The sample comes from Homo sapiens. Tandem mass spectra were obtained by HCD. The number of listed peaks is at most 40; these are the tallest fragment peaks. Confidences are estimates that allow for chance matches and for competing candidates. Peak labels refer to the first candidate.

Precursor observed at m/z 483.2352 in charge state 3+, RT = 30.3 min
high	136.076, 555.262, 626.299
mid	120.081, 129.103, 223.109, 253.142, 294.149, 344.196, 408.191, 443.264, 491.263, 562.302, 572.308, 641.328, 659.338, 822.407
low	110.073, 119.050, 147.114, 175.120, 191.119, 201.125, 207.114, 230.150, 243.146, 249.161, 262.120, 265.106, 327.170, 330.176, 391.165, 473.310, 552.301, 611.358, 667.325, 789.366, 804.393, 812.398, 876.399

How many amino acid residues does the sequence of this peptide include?
12 residues in total.

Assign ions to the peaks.
120.081 imm(F), 129.103 y1-18, 136.076 imm(Y), 147.114 y1, 201.125 internal SL, 230.150 y2-64, 243.146 b2, 262.120 internal FN, 294.149 y2, 330.176 b3, 344.196 y3-64, 391.165 y3-17, 408.191 y3, 443.264 b4, 491.263 y4-64, 555.262 y4, 562.302 y5-64, 572.308 b5, 626.299 y5, 641.328 b6-18, 659.338 b6, 789.366 y6, 804.393 b7-18, 812.398 y7-64, 822.407 b7, 876.399 y7

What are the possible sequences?
KNSLESYAFNM[+15.9949]K
Confidence: 99%

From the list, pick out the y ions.
y1, y2, y3, y4, y5, y6 and y7.

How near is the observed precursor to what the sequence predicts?
Against the calculated m/z of 483.2344, the error is +1.7 ppm.